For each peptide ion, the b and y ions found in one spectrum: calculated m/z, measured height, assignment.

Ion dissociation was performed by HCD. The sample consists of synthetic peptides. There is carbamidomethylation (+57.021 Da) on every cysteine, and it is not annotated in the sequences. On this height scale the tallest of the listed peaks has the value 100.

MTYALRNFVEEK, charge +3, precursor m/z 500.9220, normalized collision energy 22
147.113/1% (y1),233.095/16% (b2),276.155/4% (y2),368.694/1% (b6^2),396.159/1% (b3),405.198/1% (y3),425.716/1% (b7^2),461.243/1% (y7^2)
467.196/1% (b4),499.250/1% (b8^2),504.266/1% (y4),517.785/5% (y8^2),553.304/14% (y9^2),613.305/1% (b10^2),634.835/100% (y10^2),651.335/1% (y5)
685.359/86% (y11^2),765.378/1% (y6),1096.561/1% (b9)

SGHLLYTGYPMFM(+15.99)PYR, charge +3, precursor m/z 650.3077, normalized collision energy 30
175.119/12% (y1),282.120/19% (b3),365.173/2% (y5^2),395.204/31% (b4),415.214/3% (b8^2),435.235/41% (y3),479.220/100% (y7^2),508.288/33% (b5)
545.272/3% (b10^2),582.270/18% (y4),671.351/21% (b6),729.339/62% (y5),772.399/8% (b7),829.420/63% (b8),860.379/33% (y6),957.432/72% (y7)
992.484/38% (b9)

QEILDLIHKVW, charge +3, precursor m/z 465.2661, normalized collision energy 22
205.097/10% (y1),258.108/6% (b2),285.163/8% (y4^2),304.166/2% (y2),341.705/5% (y5^2),371.193/1% (b3),398.247/20% (y6^2),432.261/4% (y3)
455.761/59% (y7^2),512.303/100% (y8^2),545.816/1% (b9^2),568.845/59% (y9^2),595.351/5% (b10^2),599.304/4% (b5),633.366/6% (y10^2),682.404/5% (y5)
712.388/5% (b6),795.488/1% (y6),910.515/2% (y7)

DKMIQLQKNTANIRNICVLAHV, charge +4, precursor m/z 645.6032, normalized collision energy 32
118.086/22% (y1),244.129/45% (b2),255.145/100% (y2),326.182/32% (y3),375.170/25% (b3),439.266/12% (y4),488.254/13% (b4),493.279/5% (b8^2)
550.300/7% (b9^2),574.986/9% (y15^3),590.321/5% (b15^3),616.312/21% (b5),628.016/5% (b16^3),636.342/10% (b11^2),654.864/10% (y11^2),655.367/19% (y17^3)
681.359/18% (b17^3),690.382/18% (y12^2),698.053/21% (y18^3),714.382/11% (b18^3),729.396/13% (b6),735.748/30% (y19^3),740.906/28% (y13^2),779.428/50% (y20^3)
797.928/32% (y14^2),857.455/9% (b7),861.975/17% (y15^2),926.005/10% (y16^2),941.520/7% (b16^2),982.547/7% (y17^2),1021.535/9% (b17^2),1071.070/12% (b18^2)

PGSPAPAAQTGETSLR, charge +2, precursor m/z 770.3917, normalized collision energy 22
155.081/2% (b2),175.119/5% (y1),242.114/17% (b3),410.203/58% (b5),476.283/10% (y4),507.256/2% (b6),565.794/21% (y11^2),578.293/6% (b7)
601.312/2% (y12^2),649.330/9% (b8),649.839/100% (y13^2),662.347/6% (y6),693.355/35% (y14^2),721.865/6% (y15^2),763.394/16% (y7),777.389/8% (b9)
878.437/2% (b10),891.453/11% (y8),962.490/14% (y9),1033.527/5% (y10),1064.501/6% (b12),1130.580/81% (y11),1201.617/7% (y12),1298.670/11% (y13)
1365.664/2% (b15)

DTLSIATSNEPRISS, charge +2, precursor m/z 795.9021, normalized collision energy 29
217.082/18% (b2),330.166/12% (b3),417.198/28% (b4),559.320/44% (y5),601.319/8% (b6),688.362/8% (y6),802.405/19% (y7),889.437/33% (y8)
990.485/61% (y9),1032.484/4% (b10),1061.522/100% (y10),1174.606/20% (y11),1261.638/17% (y12)

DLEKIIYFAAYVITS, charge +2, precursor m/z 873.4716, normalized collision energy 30
207.098/37% (y2),229.118/13% (b2),320.182/12% (y3),419.250/4% (y4),511.781/24% (b8^2),547.300/67% (b9^2),582.313/7% (y5),582.819/52% (b10^2)
599.340/35% (b5),664.350/12% (b11^2),712.424/34% (b6),875.487/17% (b7),1022.556/23% (b8),1093.593/19% (b9),1164.630/100% (b10),1327.693/30% (b11)
1426.762/10% (b12)

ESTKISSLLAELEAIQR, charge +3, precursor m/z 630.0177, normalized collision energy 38
175.119/34% (y1),217.082/3% (b2),303.178/25% (y2),365.216/1% (y6^2),416.262/30% (y3),423.732/2% (b8^2),446.225/5% (b4),480.274/4% (b9^2)
487.299/89% (y4),515.793/1% (b10^2),559.309/10% (b5),616.341/100% (y5),646.341/4% (b6),729.425/71% (y6),733.373/11% (b7),846.457/33% (b8)
858.468/50% (y7),929.505/50% (y8),959.541/7% (b9),1030.578/4% (b10),1042.589/4% (y9),1159.620/5% (b11)